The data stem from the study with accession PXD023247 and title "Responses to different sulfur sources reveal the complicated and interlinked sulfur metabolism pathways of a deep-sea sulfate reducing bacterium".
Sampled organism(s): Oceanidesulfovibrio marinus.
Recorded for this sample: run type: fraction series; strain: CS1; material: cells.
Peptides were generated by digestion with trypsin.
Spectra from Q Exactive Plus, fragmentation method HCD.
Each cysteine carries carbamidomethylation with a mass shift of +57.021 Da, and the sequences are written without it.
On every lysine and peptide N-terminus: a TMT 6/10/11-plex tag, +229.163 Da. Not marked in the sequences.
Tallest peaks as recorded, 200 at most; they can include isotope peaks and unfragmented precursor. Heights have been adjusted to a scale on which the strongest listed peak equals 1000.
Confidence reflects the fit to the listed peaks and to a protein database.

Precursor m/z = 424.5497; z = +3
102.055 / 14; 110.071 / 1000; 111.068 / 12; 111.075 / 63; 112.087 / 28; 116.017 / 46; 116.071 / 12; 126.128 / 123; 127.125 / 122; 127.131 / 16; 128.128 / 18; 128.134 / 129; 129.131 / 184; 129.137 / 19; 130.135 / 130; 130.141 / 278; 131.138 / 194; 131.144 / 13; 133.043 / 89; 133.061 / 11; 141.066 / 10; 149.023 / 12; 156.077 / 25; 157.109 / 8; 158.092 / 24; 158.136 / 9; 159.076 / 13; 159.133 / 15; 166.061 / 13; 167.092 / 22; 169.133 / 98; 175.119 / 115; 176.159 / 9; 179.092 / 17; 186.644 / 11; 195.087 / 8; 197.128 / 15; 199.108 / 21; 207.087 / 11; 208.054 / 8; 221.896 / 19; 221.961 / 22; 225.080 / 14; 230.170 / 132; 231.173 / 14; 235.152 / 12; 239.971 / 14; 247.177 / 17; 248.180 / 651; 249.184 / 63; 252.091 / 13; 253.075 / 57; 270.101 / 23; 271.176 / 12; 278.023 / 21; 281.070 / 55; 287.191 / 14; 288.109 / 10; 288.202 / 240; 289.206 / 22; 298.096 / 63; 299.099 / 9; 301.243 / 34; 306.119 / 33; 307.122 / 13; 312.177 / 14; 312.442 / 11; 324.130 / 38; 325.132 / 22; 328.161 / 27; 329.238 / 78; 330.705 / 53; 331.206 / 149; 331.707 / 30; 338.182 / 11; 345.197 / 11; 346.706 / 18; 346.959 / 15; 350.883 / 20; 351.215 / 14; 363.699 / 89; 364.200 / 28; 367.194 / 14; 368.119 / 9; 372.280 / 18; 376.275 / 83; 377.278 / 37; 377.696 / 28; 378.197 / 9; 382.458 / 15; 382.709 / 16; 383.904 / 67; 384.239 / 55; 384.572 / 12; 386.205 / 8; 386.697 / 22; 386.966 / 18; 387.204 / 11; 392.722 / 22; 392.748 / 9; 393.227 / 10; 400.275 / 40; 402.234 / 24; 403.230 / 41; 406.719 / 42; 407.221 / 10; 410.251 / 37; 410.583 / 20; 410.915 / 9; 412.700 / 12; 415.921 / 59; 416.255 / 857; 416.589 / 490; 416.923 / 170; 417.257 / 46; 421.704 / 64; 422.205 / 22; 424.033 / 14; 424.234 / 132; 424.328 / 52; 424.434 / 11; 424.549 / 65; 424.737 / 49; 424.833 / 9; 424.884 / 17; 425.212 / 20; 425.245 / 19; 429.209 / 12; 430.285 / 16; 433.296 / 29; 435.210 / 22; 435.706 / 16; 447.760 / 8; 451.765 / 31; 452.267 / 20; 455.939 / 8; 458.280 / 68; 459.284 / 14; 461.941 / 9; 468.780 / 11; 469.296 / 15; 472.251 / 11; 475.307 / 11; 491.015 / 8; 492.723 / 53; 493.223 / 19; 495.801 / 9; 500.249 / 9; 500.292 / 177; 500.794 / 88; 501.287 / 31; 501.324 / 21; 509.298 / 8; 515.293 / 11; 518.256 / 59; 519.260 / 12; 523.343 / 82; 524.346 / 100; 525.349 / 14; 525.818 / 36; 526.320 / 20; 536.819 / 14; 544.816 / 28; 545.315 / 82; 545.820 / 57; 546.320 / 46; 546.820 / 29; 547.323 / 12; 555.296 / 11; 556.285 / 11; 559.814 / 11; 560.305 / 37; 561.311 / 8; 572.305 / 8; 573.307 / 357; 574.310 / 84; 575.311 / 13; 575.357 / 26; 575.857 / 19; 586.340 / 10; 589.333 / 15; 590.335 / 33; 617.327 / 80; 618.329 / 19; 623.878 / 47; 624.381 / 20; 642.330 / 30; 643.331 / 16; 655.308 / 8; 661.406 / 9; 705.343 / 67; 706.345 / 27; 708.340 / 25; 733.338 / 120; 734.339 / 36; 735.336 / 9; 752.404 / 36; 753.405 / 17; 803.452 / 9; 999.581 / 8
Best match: GICGHN(+0.98)DLR, probable, 85%; or something else, unlikely, 15%
Modifications: deamidation on N6
Calculated mass: 1270.6291 Da
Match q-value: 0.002
Protein: Acetate kinase (ackA, A0A6P1ZHA9)
Observed mass: 1270.627 Da
Ion assignments:
ion	m/z
immonium H	110.071
immonium H M+1	111.075
immonium R-NH3	112.087
tag reporter	126.128
tag reporter	127.125
tag reporter	127.131
tag reporter	128.128
tag reporter	128.134
tag reporter	129.131
tag reporter	129.137
tag reporter	130.135
tag reporter	130.141
tag reporter	131.138
tag reporter	131.144
immonium C(cam)	133.043
y(1)-H2O+	157.109
y(1)-NH3+	158.092
y(1)+	175.119
intact tag	230.170
intact tag M+1	231.173
y(2)-NH3+	271.176
b(1)+	287.191
y(2)+	288.202
y(2)+ M+1	289.206
y(5)++	328.161
internal-HN(+0.98)D	368.119
a(2)+	372.280
b(5)++	377.696
b(5)++ M+1	378.197
y(3)-NH3+	386.205
b(2)+	400.275
y(3)+	403.230
precursor+++	424.549
precursor+++ M+1	424.884
b(6)++	435.210
b(7)++	492.723
b(7)++ M+1	493.223
y(4)-H2O+	500.249
y(4)+	518.256
y(4)+ M+1	519.260
b(3)+	560.305
b(3)+ M+1	561.311
a(4)+	589.333
b(4)+	617.327
b(4)+ M+1	618.329
y(5)+	655.308